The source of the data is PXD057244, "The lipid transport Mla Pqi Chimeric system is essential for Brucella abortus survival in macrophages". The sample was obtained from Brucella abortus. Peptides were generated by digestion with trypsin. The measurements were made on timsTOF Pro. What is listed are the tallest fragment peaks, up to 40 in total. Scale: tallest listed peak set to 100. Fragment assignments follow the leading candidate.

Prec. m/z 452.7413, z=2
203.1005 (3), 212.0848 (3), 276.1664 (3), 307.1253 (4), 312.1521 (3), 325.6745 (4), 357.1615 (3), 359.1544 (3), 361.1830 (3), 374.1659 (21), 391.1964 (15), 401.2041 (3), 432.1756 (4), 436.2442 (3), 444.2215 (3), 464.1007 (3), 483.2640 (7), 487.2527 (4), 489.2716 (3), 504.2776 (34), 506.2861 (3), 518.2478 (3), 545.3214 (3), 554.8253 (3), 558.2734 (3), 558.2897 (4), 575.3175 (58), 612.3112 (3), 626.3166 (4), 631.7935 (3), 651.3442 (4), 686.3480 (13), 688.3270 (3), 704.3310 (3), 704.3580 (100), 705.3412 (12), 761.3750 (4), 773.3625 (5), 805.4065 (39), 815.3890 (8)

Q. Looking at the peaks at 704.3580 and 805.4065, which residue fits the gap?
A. For a gap of 101.0485, the match is threonine (T), with residue mass 101.0477.

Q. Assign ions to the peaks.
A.
b3-18: 312.1521
y3-17: 374.1659
y3: 391.1964
b4: 401.2041
y4-17: 487.2527
y4: 504.2776
y5-17: 558.2897
y5: 575.3175
y6-18: 686.3480
y6: 704.3580
y7: 805.4065

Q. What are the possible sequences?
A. VTEALSER
Probability: 99%